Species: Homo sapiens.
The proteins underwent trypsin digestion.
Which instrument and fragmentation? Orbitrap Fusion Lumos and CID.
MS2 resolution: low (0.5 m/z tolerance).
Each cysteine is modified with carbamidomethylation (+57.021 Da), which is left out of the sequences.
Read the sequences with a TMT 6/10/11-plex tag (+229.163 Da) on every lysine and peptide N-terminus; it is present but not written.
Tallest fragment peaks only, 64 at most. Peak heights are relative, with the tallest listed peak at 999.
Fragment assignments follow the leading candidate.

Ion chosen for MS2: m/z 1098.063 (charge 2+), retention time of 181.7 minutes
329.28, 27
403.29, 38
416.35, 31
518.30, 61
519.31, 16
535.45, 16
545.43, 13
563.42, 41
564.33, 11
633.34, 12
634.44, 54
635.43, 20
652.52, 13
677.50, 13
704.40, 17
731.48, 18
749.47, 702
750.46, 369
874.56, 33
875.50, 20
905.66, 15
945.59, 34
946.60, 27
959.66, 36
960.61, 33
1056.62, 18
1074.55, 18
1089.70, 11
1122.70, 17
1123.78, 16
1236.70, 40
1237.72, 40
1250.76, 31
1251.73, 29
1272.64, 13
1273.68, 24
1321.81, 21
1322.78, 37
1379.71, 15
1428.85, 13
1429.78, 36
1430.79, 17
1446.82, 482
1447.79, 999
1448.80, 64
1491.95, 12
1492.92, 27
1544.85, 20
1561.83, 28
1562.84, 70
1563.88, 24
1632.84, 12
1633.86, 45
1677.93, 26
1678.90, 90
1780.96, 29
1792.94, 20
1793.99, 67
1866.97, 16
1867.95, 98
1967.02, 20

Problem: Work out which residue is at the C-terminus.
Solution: That is arginine (R).

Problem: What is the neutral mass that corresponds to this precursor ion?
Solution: 2194.111 Da, obtained as 2 × (m/z − 1.00728).

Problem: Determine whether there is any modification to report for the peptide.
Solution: No, nothing to report.

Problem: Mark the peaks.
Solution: y3+ +IDR 403.29, y4+ +D 518.30, y5+ +D 633.34, y6+ +A 704.40, y8+ +GL 874.56, y9+ +A 945.59, y11+ +YQ 1236.70, y13+ +PI 1446.82, y14+ +D 1561.83, b1+ +V 329.28, b2+ +S 416.35, b3+ +F 563.42, b4+ +A 634.44, b5+ +D 749.47, b7+ +PI 959.66, b8+ +Y 1122.70, b9+ +Q 1250.76, b10+ +A 1321.81, b12+ +GL 1491.95, b13+ +A 1562.84, b14+ +D 1677.93, b15+ +D 1792.94, y13-NH3+ 1429.78, b3-H2O+ 545.43, b5-H2O+ 731.48, a3+ 535.45, y4+ 13C 519.31, b3+ 13C 564.33, b4+ 13C 635.43, b5+ 13C 750.46, y8+ 13C 875.50, b9+ 13C 1251.73, y13-NH3+ 13C 1430.79, b13+ 13C 1563.88

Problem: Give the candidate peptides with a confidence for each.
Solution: {"VSFADPIYQAGLADDIDR": "very high"}

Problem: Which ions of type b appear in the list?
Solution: b1, b2, b3, b4, b5, b7, b8, b9, b10, b12, b13, b14 and b15.

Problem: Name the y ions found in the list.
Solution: y3, y4, y5, y6, y8, y9, y11, y13 and y14.

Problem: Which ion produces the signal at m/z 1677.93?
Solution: The ion observed at m/z 1677.93 is b14+. It represents the first 14 residues (VSFADPIYQAGLAD), charge 1+.

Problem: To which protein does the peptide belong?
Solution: Telomere-associated protein RIF1 (RIF1, Q5UIP0), residues 2204 to 2221.